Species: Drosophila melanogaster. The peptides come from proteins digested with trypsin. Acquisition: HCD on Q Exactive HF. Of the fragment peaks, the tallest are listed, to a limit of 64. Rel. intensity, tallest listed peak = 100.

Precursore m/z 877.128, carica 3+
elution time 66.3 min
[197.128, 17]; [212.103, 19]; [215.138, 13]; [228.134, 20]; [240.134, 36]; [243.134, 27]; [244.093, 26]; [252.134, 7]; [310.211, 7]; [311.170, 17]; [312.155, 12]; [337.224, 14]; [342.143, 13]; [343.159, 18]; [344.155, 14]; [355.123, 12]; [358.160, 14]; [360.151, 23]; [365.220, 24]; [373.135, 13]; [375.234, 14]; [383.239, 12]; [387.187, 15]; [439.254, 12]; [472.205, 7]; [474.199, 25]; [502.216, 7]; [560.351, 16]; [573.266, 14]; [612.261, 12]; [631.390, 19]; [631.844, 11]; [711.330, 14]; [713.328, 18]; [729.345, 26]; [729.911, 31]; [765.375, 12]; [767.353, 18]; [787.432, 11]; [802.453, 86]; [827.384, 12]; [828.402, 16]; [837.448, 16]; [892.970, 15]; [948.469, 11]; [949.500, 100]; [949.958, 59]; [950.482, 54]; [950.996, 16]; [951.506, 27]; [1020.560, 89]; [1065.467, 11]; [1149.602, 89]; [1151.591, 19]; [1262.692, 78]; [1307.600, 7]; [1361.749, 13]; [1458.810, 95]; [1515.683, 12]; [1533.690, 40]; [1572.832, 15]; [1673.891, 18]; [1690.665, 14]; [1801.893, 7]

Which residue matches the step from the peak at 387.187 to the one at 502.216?
Subtraction gives 115.029, which matches the residue mass of aspartate (D) (115.027).

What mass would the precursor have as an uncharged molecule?
2628.362 Da. Working: subtract the proton mass 1.00728 from the m/z, then multiply by 3.

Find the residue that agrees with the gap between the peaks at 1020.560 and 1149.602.
With a residue mass of 129.043, glutamate (E) matches the gap of 129.042.

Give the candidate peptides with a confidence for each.
1. GSLEDQVVQTNPVLEAFGNAK[Carbamidomethyl]TVR (confidence 90%)

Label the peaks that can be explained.
- 1458.810: y13
- 1149.602: y10
- 1020.560: y9
- 802.453: y7
- 1262.692: y11
- 240.134: b3-H2O
- 729.911: y13++
- 243.134: int LE
- 729.345: b7
- 244.093: int DQ
- 228.134: int QV
- 631.390: y5
- 212.103: int NP
- 1673.891: y15
- 343.159: int DQV
- 197.128: int PV
- 311.170: int NPV
- 837.448: y15++
- 828.402: b8
- 560.351: y4
- 892.970: y16-NH3++
- 387.187: b4
- 1572.832: y14
- 358.160: int LED
- 375.234: y3
- 344.155: int QTN
- 711.330: b7-H2O
- 1361.749: y12
- 215.138: int LE-CO
- 373.135: int EDQ
- 355.123: int EDQ-H2O
- 439.254: int PVLE
- 612.261: b6-H2O
- 631.844: y11++
- 502.216: b5
- 310.211: int PVL
- 472.205: int EDQV

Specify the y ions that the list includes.
y3, y4, y5, y7, y9, y10, y11, y12, y13, y14 and y15.

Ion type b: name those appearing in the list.
b4, b5, b7 and b8.